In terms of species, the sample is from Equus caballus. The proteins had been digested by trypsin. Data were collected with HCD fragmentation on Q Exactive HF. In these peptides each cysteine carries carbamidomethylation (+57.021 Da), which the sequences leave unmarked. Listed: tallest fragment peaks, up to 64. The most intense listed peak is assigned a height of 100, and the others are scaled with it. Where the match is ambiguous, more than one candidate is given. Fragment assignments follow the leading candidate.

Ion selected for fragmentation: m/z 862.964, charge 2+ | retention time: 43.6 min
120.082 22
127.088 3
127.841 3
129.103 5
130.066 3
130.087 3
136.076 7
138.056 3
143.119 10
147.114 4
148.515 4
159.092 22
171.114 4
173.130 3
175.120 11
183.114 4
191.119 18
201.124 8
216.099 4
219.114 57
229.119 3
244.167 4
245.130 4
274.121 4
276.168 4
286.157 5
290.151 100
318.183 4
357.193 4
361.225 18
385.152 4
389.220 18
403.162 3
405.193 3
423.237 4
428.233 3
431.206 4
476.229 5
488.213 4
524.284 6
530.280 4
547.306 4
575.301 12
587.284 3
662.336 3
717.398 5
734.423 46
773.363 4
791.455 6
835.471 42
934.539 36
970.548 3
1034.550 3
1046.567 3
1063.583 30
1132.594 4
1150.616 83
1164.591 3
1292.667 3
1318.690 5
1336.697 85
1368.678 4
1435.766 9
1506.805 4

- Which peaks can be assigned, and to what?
    175.120 y1 +R
  276.168 y2 +T
  423.237 y3 +F
  524.284 y4 +T
  734.423 y6 +PL
  835.471 y7 +T
  934.539 y8 +V
  1063.583 y9 +E
  1150.616 y10 +S
  1336.697 y11 +W
  1435.766 y12 +V
  1506.805 y13 +A
  219.114 b2 +AF
  290.151 b3 +A
  389.220 b4 +V
  575.301 b5 +W
  662.336 b6 +S
  717.398 y6-17
  1046.567 y9-17
  1318.690 y11-18
  773.363 b7-18
  191.119 a2
  361.225 a4
  547.306 a5
  143.119 AV-28 internal
  171.114 AV internal
  173.130 VT-28 internal
  183.114 VT-18 internal
  201.124 VT internal
  229.119 EV internal
  274.121 WS internal
  286.157 VW internal
  318.183 FAV internal
  357.193 AVW internal
  385.152 WSE-18 internal
  403.162 WSE internal
  120.082 immonium F
  159.092 immonium W

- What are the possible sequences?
  AFAVWSEVTPLTFTR - 90%

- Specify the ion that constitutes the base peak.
  The signal at m/z 290.151 corresponds to b3, namely the first 3 residues (AFA), charge 1+.

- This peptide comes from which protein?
  Matrix metalloproteinase-9 (A8HDR2), residues 144 to 158; number of other genes with the same peptide: 1.

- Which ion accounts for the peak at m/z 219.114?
  The signal at m/z 219.114 corresponds to b2, namely the first 2 residues (AF), charge 1+.

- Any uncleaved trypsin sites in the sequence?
  Count: 0.